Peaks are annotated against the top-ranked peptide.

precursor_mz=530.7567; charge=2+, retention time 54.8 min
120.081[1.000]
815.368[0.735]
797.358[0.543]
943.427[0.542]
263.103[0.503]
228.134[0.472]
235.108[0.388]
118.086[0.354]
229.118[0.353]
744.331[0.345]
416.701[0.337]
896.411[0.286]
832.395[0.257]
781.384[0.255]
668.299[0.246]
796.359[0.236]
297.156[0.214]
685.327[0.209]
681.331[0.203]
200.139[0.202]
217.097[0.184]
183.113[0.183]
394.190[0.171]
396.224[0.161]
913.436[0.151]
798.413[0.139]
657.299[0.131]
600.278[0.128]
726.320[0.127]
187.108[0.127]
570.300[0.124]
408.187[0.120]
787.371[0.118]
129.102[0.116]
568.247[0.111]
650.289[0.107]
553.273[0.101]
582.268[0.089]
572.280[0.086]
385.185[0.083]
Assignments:
  118.086 y1
  685.327 y7
  798.413 y8
  913.436 y9
  263.103 b2
  600.278 b5
  657.299 b6
  744.331 b7
  815.368 b8
  408.187 b8++
  943.427 b9
  228.134 y2-H2O
  229.118 y2-NH3
  668.299 y7-NH3
  781.384 y8-NH3
  896.411 y9-NH3
  582.268 b5-H2O
  726.320 b7-H2O
  797.358 b8-H2O
  235.108 a2
  572.280 a5
  787.371 a8
  120.081 Imm-F
Best candidate: FDLSHGSAQV - 0.99
Share of listed intensity explained: 72%
Bond coverage: 8 of 9
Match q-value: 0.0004
Measured neutral mass: 1059.499 Da

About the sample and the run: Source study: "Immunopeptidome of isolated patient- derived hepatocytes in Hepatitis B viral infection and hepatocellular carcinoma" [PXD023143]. The sample comes from Homo sapiens. No protease was used to prepare these peptides. The measurements used Orbitrap Fusion Lumos as the mass spectrometer and HCD for fragmentation.